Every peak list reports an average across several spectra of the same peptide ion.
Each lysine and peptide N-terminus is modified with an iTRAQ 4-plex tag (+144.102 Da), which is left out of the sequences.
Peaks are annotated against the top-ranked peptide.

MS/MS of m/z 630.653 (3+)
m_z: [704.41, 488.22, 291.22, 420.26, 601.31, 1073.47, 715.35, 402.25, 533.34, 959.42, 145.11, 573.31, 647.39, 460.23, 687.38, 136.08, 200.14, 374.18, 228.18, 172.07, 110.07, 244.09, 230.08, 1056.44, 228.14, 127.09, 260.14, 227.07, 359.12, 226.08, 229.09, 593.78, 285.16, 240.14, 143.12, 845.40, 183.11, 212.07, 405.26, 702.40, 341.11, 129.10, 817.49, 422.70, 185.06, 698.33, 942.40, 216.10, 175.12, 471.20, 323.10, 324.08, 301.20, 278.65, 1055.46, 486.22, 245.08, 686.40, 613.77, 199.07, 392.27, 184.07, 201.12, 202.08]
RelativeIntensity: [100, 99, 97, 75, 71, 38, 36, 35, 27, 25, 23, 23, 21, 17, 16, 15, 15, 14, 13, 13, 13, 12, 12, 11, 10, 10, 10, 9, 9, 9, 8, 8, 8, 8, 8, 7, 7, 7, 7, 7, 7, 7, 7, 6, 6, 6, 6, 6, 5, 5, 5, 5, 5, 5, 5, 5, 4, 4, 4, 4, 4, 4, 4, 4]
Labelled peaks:
291.22: y1
420.26: y2
533.34: y3
647.39: y4
704.41: y5
817.49: y6
260.14: b1
374.18: b2
488.22: b3
601.31: b4
715.35: b5
959.42: b7
1073.47: b8
402.25: y2-H2O
686.40: y5-H2O
687.38: y5-NH3
471.20: b3-NH3
698.33: b5-NH3
942.40: b7-NH3
1055.46: b8-H2O
1056.44: b8-NH3
460.23: a3
573.31: a4
172.07: int(GN)
200.14: int(NI-CO)
202.08: int(DN-CO)
216.10: int(NE-CO)
226.08: int(NE-H2O)
227.07: int(ED-H2O)
228.14: int(NI)
229.09: int(NN)
230.08: int(DN)
244.09: int(NE)
245.08: int(ED)
285.16: int(NIG)
341.11: int(NED-H2O)
359.12: int(NED)
145.11: tag ion
Possible identities:
1. DNNINEDNIGNIEK (prob. 99%)
Elemental formula: C72[13C]6H128N22[15N]2O30; Share of listed intensity explained: 83%; Cleavages seen: 12 of 13; Residues the ladder does not order: E6-D7

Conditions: organism=Plasmodium falciparum. Acquired with HCD fragmentation.